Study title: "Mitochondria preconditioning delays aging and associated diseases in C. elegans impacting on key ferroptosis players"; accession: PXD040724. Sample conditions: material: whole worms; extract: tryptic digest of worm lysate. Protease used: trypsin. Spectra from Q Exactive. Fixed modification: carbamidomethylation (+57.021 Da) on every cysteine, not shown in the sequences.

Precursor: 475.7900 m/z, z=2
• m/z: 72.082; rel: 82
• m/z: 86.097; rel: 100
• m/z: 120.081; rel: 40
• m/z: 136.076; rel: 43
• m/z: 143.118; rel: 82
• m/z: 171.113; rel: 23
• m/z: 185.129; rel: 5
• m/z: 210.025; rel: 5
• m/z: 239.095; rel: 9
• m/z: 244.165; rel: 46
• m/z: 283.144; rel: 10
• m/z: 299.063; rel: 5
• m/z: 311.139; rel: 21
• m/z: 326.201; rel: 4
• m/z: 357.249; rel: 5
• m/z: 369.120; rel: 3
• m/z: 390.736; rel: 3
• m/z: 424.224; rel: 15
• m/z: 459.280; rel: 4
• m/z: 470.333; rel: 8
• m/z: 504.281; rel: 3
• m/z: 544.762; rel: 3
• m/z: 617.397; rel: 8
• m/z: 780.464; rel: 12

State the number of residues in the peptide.
8 residues in total.

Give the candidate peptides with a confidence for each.
AVYFLLPK (confident)

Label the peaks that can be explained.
{"imm(V)": 72.082, "imm(L/I)": 86.097, "imm(F)": 120.081, "imm(Y)": 136.076, "a2": 143.118, "b2": 171.113, "y2": 244.165, "int(YF-CO)": 283.144, "int(YF)": 311.139, "y3": 357.249, "y6++": 390.736, "int(YFL)": 424.224, "y4": 470.333, "y5": 617.397, "y6": 780.464}

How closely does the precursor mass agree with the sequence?
The expected m/z is 475.7891, making the error +1.8 ppm.

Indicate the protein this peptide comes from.
NUP160 middle TPR domain-containing protein (npp-6, Q8T8M4), residues 940 to 947.

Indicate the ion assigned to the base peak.
Ion: imm(L/I). m/z: 86.097. Corresponds to the immonium ion of leucine or isoleucine.

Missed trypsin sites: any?
No missed cleavages.